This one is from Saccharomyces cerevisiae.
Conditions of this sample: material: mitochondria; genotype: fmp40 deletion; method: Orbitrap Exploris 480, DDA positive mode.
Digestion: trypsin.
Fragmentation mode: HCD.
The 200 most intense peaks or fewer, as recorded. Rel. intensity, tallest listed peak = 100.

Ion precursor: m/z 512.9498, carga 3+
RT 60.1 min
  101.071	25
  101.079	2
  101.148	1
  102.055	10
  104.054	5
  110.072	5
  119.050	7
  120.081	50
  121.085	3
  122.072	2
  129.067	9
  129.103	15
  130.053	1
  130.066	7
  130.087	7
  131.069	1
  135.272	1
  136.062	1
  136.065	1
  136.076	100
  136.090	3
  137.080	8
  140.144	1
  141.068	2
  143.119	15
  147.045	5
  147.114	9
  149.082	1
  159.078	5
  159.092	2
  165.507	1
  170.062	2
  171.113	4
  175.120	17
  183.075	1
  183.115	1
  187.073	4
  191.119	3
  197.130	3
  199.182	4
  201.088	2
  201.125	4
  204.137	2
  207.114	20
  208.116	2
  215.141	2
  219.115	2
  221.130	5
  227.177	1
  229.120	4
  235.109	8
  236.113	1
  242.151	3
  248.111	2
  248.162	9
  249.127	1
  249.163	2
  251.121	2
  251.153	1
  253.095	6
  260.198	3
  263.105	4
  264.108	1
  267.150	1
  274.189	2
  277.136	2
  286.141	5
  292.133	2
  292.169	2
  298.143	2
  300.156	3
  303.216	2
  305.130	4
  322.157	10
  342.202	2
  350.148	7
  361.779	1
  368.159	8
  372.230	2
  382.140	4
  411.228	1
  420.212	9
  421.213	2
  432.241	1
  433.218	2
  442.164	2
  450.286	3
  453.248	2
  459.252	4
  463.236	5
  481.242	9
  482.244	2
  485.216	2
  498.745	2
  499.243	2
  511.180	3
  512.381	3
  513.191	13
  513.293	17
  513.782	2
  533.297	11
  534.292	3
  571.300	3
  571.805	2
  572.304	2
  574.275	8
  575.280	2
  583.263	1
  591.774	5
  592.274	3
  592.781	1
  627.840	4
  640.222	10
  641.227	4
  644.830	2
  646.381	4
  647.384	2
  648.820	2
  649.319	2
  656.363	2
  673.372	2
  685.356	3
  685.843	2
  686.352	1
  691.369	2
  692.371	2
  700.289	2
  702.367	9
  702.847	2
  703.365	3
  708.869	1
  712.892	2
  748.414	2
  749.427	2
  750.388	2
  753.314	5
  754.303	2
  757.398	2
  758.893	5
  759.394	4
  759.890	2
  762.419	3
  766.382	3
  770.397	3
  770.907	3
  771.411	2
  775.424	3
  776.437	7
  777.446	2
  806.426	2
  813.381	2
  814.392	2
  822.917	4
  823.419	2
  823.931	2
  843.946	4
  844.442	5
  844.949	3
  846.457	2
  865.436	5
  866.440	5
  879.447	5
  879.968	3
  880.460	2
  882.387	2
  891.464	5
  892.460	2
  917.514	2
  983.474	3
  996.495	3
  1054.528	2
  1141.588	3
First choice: ETHIPLAEILGDTK, 0.99
Modifications: none; Theoretical neutral mass: 1535.8195 Da; Mass error: +5.2 ppm; Intensity explained: 17%; Cleavages seen: 9 of 13; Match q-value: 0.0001; Protein: UBX domain-containing protein 2 (UBX2, Q04228); Position in protein: 190-203; Organism: Saccharomyces cerevisiae; Stretches of unproven order: E1-H3, P5-L6, G11-D12
Ions assigned: y1-H2O 129.103; y5 533.297; a1 102.055; y2 248.162; y4 420.212; b4 481.242; y1 147.114; b3 368.159; b3-H2O 350.148; y1-NH3 130.087; immonium H 110.072; b4-H2O 463.236; b8 891.464; y6 646.381; b7 762.419; y7 775.424; y8 846.457; b4 isotope 482.244; b8 isotope 892.460; y4 isotope 421.213; y2 isotope 249.163; y6 isotope 647.384; a4 453.248; b6-H2O 673.372; y5++ 267.150
Apparently also in the isolation window: DHEEELIDAMYKDFHR [z=4] - y1 175.120; b2 253.095; b3 382.140; y3 459.252; b4 511.180; y4 574.275; b5 640.222; b6 753.314; y6 865.436